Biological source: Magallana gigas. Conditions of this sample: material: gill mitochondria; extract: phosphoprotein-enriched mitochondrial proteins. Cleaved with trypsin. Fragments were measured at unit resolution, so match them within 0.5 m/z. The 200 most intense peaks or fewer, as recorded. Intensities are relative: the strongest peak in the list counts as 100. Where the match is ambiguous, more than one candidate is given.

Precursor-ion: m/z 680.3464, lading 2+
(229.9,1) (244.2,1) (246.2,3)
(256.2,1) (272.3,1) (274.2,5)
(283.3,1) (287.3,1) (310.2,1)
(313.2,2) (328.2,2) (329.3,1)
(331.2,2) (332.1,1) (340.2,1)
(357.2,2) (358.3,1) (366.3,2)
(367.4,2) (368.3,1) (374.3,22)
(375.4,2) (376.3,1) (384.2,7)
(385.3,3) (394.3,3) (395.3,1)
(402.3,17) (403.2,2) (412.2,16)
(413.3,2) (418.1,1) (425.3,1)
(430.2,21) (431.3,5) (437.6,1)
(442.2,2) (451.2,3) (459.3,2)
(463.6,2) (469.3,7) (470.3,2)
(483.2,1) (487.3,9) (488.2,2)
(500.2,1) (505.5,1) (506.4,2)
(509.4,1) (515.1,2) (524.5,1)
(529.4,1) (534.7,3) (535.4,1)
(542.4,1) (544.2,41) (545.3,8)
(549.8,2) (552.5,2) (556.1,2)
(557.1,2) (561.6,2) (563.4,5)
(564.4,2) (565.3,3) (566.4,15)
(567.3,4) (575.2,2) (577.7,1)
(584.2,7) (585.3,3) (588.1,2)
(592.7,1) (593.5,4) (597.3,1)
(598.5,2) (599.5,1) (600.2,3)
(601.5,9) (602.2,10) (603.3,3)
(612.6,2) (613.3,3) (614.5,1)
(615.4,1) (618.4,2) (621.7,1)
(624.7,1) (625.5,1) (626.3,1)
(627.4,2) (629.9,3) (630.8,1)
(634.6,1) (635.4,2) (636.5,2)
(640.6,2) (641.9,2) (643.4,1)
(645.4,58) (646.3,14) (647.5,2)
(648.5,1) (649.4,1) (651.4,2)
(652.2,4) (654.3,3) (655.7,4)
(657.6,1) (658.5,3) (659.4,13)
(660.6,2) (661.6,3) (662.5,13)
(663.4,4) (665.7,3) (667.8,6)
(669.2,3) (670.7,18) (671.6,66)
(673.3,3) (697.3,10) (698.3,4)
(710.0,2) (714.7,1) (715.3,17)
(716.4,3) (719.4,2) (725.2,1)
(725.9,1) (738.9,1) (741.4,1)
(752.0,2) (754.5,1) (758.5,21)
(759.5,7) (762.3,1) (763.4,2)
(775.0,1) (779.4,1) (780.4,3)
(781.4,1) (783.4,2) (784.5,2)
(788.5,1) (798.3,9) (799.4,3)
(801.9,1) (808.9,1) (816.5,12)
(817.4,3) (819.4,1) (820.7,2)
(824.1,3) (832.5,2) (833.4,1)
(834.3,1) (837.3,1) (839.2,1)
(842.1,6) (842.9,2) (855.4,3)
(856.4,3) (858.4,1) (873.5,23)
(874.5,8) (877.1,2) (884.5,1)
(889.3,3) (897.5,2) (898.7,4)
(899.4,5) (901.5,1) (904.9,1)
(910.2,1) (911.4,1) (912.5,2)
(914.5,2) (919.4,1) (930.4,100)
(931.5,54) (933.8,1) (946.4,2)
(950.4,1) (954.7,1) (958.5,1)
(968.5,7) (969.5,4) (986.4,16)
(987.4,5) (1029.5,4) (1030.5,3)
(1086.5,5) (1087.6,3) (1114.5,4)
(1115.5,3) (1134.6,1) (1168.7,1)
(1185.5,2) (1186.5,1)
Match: TGDGVGDITGIQAR
Reliability: almost certain
Elemental formula: C55H94N18O22; Calculated mass: 1358.6790 Da; Mass error: -0.6 ppm; Bond coverage: 8 of 13; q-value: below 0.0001; Neutral mass: 1358.678 Da
Explained peaks:
930.4  y9
671.6  parent-18^2
645.4  y6
931.5  y9+i
544.2  y5
873.5  y8 or b10
374.3  y3
758.5  y7
430.2  b5
402.3  a5
715.3  b8
986.4  b11
412.2  b5-18
646.3  y6+i
816.5  b9
697.3  b8-18
602.2  b7
601.5  y12^2
487.3  y4 or b6
798.3  b9-18
545.3  y5+i
759.5  y7+i
968.5  b11-18
584.2  b7-18
987.4  b11+i
274.2  b3
431.3  b5+i
1114.5  b12
698.3  b8-18+i
969.5  b11-18+i
716.4  b8+i
799.4  b9-18+i
817.4  b9+i
585.3  b7-18+i
1115.5  b12+i
603.3  b7+i
357.2  y3-17
413.3  b5-18+i
375.4  y3+i